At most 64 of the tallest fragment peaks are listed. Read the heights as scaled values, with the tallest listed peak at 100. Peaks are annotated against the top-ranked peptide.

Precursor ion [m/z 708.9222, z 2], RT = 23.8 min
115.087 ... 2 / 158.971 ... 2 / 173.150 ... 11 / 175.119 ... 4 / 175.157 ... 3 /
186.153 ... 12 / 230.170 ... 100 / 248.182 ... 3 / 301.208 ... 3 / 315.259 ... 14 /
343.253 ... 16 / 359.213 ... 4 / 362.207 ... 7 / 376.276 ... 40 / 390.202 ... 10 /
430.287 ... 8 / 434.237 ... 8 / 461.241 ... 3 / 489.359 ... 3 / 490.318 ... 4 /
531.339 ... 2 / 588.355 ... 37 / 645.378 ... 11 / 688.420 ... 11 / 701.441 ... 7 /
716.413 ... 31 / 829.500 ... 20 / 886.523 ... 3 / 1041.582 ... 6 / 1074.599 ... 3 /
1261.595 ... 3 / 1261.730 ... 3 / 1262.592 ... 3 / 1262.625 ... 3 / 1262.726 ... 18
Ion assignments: y1 +K[TMT6plex] 376.276; y4 +LPD 701.441; y7 +GGA 886.523; y9 +ST 1074.599; b1 +[TMT6plex]-L 343.253; b2 +S 430.287; b3 +T 531.339; b4 +G 588.355; b5 +G 645.378; b6 +A 716.413; b7 +L 829.500; b9 +PD 1041.582; a1 315.259; a6 688.420; cleaved tag 230.170
Peptide matches:
- [TMT6plex]-LSTGGALPDK[TMT6plex] [99%]
Mods: a TMT 6/10/11-plex tag on the N-terminus and a TMT 6/10/11-plex tag on K10
Explained intensity: 74%
Bonds covered: 8 of 9
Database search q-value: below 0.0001
From protein: Elastase 3 like isoform X1 (ela3l, A0A8M9QDY3)
Residues: 163-172
Stretches of unproven order: P8-D9

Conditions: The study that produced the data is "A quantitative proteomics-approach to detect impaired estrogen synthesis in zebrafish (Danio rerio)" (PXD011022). Sample: Danio rerio. Recorded for this sample: material: testis; time: 21 days exposure. Proteolytic enzyme: trypsin. Acquired on Q Exactive.